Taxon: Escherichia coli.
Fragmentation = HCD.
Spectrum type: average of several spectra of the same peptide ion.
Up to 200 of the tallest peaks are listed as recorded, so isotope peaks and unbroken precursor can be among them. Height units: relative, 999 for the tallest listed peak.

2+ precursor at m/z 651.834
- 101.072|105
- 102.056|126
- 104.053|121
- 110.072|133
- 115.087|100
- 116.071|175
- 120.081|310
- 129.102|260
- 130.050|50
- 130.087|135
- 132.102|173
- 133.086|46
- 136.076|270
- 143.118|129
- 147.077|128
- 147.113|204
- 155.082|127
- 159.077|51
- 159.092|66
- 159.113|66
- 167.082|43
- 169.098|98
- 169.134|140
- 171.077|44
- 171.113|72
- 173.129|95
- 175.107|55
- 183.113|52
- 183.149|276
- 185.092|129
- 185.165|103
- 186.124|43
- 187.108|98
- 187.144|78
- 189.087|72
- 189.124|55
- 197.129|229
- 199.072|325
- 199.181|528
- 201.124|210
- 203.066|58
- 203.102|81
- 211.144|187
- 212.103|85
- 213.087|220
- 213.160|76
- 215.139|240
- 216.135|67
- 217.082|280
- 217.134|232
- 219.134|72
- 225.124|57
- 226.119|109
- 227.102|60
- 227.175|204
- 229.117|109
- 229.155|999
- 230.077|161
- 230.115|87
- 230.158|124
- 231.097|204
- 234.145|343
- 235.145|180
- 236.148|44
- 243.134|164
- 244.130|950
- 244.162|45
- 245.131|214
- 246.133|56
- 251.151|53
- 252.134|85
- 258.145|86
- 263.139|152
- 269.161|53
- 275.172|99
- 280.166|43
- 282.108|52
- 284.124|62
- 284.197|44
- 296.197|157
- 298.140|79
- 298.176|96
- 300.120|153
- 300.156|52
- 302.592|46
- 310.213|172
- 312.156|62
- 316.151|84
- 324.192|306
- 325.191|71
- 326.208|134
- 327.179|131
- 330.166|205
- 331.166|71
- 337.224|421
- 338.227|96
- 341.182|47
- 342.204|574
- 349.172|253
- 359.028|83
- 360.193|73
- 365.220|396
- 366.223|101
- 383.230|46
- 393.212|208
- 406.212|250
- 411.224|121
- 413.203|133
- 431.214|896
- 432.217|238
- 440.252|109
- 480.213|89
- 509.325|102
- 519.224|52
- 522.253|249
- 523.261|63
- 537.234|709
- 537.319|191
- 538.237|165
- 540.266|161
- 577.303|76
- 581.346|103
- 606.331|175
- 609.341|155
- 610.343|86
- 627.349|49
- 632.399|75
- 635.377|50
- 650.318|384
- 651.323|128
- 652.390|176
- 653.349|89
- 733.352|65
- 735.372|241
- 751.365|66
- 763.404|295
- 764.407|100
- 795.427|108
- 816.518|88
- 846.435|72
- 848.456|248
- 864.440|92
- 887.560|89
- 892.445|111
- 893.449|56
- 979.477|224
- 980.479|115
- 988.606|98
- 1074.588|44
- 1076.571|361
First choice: Q[-17.0265]LVSELIGMDSK (99%)
PTMs: cyclisation to pyroglutamate on Q1; Formula: C56H95N13O20S; Share of listed intensity explained: 24%; Cleavages seen: 9 of 11; Protein match: DNA repair protein RecN (recN, P05824); Residues whose order the peaks leave open: Q1-L2
Labelled peaks:
m/z 102.056: imm E
m/z 104.053: imm M
m/z 129.102: y1-H2O
m/z 130.087: y1-NH3
m/z 147.113: y1
m/z 197.129: a2
m/z 216.135: y2-H2O
m/z 225.124: b2
m/z 234.145: y2
m/z 284.197: internal-LIG
m/z 296.197: a3
m/z 298.140: internal-VSE-H2O
m/z 312.156: internal-SEL-H2O
m/z 316.151: internal-VSE
m/z 324.192: b3
m/z 325.191: b3 iso1
m/z 330.166: internal-SEL
m/z 331.166: y3-H2O
m/z 349.172: y3
m/z 383.230: a4
m/z 393.212: b4-H2O
m/z 411.224: b4
m/z 480.213: y4
m/z 519.224: y5-H2O
m/z 522.253: b5-H2O
m/z 523.261: b5-H2O iso1
m/z 537.234: y5
m/z 538.237: y5 iso1
m/z 540.266: b5
m/z 763.404: y7
m/z 764.407: y7 iso1
m/z 892.445: y8
m/z 893.449: y8 iso1
m/z 979.477: y9
m/z 980.479: y9 iso1